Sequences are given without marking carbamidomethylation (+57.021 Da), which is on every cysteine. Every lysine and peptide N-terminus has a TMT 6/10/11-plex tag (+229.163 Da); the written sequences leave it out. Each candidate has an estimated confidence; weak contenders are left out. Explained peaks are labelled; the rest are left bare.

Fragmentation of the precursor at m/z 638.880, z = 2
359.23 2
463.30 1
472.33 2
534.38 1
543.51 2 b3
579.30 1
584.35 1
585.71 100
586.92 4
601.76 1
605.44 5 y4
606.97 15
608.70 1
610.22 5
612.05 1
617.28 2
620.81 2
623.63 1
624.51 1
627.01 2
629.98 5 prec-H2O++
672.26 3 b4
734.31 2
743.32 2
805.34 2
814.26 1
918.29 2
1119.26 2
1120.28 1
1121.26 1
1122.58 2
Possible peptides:
#1 ELAEAASK (0.90)
PTMs: only the fixed ones
Formula: C50[13C]8H99N11[15N]2O18
Monoisotopic mass: 1275.7440 Da
Matched intensity: 9%
Backbone bonds with an ion: 2 of 7
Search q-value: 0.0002
Protein's organism: Homo sapiens
Order not fixed by the main ion series: E1-A3, A5-K8

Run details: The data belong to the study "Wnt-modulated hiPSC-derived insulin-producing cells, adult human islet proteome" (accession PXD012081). Source organism: Homo sapiens. Experimental condition: run type: fraction series; material: hiPSC-derived pancreatic endocrine cells and adult pancreatic islets (mixed in TMT pool); extract: basic pH reversed-phase peptide fraction. Digested with trypsin. Recorded with CID fragmentation (instrument: Orbitrap Fusion). Fragments were measured at unit resolution, so match them within 0.5 m/z.